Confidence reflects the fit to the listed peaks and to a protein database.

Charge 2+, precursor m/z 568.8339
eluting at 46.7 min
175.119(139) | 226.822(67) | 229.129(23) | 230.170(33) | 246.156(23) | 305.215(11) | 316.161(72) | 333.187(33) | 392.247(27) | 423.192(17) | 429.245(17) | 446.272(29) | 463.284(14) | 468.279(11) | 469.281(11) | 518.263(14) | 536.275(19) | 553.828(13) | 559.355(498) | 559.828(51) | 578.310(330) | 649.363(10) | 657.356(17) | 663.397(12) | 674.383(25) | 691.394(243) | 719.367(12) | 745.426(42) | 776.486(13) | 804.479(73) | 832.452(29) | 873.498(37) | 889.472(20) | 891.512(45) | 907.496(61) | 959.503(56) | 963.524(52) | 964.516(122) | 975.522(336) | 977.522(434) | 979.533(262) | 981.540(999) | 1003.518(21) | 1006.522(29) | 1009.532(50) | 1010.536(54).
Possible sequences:
* (+304.21)-SADIISAR - 0.99
Mods: a TMTpro tag on the N-terminus; Molecular formula: C42[13C]7H86N12[15N]2O16; Monoisotopic mass: 1135.6522 Da; Precursor error: +0.9 ppm; Intensity explained: 39%; Cleavages seen: 7 of 7; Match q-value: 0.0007; Observed mass: 1135.653 Da; Stretches of unproven order: none
Fragment annotation: 559.355 [y5] | 578.310 [b3] | 691.394 [b4] | 175.119 [y1] | 804.479 [b5] | 316.161 [y3-NH3] | 559.828 [precursor-H2O++] | 891.512 [b6] | 745.426 [y7] | 873.498 [b6-H2O] | 333.187 [y3] | 446.272 [y4] | 392.247 [b1] | 674.383 [y6] | 246.156 [y2] | 229.129 [y2-NH3] | 429.245 [y4-NH3] | 657.356 [y6-NH3] | 463.284 [b2] | 776.486 [a5] | 663.397 [a4] | 305.215 [cleaved tag]

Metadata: Protease for the digest: trypsin. Spectrometer: Orbitrap Fusion Lumos.